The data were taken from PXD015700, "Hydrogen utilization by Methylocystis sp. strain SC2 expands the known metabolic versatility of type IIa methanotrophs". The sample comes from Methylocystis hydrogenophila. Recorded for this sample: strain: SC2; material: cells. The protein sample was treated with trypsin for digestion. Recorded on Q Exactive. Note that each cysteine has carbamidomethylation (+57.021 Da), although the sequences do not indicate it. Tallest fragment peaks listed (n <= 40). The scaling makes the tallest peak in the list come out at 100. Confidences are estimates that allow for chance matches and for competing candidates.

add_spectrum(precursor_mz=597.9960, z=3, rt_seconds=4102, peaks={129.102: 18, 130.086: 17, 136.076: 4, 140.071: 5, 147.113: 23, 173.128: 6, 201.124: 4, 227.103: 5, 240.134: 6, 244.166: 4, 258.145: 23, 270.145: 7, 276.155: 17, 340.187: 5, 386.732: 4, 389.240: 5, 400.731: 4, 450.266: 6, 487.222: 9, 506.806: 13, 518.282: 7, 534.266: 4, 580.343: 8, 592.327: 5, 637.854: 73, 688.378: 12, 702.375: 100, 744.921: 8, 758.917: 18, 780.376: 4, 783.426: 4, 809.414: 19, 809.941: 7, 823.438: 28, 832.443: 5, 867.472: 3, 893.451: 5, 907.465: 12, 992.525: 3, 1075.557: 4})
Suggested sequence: RRPYQVVLFDEIEK
Est. probability: 0.99
Modifications: none | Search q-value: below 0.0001 | Observed mass: 1790.966 Da | Order not shown by the fragments: R1-V6
Peak assignments:
* 147.113 = y1
* 276.155 = y2
* 389.240 = y3
* 518.282 = y4
* 780.376 = y6
* 992.525 = y8
* 400.731 = b6^2+
* 450.266 = b7^2+
* 506.806 = b8^2+
* 580.343 = b9^2+
* 637.854 = b10^2+
* 702.375 = b11^2+
* 758.917 = b12^2+
* 823.438 = b13^2+
* 129.102 = y1-H2O
* 130.086 = y1-NH3
* 258.145 = y2-H2O
* 783.426 = b6-NH3
* 592.327 = parent-NH3^3+
* 136.076 = imm. Y